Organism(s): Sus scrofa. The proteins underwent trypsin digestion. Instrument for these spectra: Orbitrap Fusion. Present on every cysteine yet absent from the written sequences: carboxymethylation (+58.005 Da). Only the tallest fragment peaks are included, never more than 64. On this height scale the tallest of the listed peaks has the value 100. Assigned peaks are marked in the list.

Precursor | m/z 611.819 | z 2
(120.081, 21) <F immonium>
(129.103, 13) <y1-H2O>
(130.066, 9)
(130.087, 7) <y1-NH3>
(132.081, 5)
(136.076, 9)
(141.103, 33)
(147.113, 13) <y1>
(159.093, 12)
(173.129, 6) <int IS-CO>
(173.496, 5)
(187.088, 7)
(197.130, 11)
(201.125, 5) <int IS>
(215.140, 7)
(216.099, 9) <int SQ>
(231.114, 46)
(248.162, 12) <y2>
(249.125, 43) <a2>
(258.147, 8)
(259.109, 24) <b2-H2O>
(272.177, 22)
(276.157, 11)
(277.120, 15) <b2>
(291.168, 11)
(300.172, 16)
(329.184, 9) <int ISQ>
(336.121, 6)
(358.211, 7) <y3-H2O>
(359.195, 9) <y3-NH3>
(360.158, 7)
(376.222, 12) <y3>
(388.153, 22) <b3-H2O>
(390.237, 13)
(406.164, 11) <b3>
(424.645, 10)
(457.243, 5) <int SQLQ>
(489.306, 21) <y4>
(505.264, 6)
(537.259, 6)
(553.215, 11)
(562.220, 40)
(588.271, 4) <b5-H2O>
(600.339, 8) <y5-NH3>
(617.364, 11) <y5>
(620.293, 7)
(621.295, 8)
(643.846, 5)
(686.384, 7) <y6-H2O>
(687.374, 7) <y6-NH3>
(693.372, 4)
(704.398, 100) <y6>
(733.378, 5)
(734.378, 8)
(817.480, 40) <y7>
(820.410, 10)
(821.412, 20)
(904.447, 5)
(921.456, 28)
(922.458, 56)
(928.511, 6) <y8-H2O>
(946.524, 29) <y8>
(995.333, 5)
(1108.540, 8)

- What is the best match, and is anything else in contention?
  EFEISQLQTK
Probability correct: 99%
Probably mixed in: IWTSIDDVGSK, charge 2, m/z 610.81; its peaks: y3 291.168, b2 300.172, y4 390.237, y5 505.264, y6 620.293, y7 733.378, y8 820.410, y9 921.456